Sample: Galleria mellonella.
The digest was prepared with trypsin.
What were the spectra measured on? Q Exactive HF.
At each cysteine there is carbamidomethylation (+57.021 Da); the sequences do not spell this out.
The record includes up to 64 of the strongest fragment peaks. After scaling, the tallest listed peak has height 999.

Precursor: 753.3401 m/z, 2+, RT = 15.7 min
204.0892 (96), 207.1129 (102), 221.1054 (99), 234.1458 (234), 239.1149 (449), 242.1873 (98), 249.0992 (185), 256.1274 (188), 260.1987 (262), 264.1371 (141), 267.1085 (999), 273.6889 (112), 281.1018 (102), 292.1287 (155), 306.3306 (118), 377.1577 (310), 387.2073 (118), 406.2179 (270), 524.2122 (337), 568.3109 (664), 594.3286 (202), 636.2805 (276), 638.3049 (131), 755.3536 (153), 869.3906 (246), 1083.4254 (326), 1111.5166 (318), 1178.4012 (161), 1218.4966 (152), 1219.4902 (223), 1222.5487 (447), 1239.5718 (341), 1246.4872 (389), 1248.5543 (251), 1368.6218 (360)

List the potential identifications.
HEQEIDCGGGYLK - 99%

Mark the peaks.
a2: 239.1149
y2-18: 242.1873
b2-18: 249.0992
y2: 260.1987
b2: 267.1085
b3-18: 377.1577
b4: 524.2122
y6: 594.3286
y8: 869.3906
b10: 1083.4254
y10: 1111.5166
a11: 1218.4966
a11+i: 1219.4902
y11-17: 1222.5487
y11: 1239.5718
b11: 1246.4872
y12: 1368.6218